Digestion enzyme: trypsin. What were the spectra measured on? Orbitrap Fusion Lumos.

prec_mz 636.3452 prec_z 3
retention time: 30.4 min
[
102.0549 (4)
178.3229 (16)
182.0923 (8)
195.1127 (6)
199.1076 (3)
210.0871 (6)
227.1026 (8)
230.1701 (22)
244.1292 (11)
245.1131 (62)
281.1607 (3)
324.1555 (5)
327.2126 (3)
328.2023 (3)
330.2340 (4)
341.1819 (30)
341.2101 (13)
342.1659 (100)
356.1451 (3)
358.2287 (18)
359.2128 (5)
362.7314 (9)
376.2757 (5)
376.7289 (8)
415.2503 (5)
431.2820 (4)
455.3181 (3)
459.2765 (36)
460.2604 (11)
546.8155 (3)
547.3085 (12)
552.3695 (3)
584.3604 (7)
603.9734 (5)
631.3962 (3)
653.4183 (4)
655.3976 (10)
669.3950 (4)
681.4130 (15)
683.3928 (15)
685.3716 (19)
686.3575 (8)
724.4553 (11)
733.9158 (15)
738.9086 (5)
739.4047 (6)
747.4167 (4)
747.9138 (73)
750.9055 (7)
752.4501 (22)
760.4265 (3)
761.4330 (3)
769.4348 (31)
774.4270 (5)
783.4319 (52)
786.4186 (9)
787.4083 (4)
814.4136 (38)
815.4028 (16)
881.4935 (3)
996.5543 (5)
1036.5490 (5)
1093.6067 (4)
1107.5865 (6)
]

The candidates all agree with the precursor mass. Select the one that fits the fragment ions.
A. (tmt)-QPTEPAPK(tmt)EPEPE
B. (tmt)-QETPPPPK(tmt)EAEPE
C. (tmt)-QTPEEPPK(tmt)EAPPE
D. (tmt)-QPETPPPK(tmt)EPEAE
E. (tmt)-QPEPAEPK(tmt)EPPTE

The peptide is (tmt)-QTPEEPPK(tmt)EAPPE (C). Matched ions (b and y): 3 for A, 3 for B, 12 for C, 2 for D and 1 for E.

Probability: 0.99
Fragment assignments:
mz,ion
245.1131,y2
342.1659,y3
996.5543,y7
1093.6067,y8
547.3085,y8(2+)
358.2287,b1
459.2765,b2
685.3716,b4
814.4136,b5
683.3928,b8(2+)
747.9138,b9(2+)
783.4319,b10(2+)
227.1026,y2-18
324.1555,y3-18
881.4935,y6-18
738.9086,b9-18(2+)
739.4047,b9-17(2+)
774.4270,b10-18(2+)
330.2340,a1
431.2820,a2
786.4186,a5
195.1127,int(PP)
199.1076,int(TP)
356.1451,int(PEE)
455.3181,int(PK(tmt))
552.3695,int(PPK(tmt))
584.3604,int(PK(tmt)E)
655.3976,int(PK(tmt)EA)
681.4130,int(EPPK(tmt))
752.4501,int(PPK(tmt)EA)
102.0549,imm. E
230.1701,cleaved tag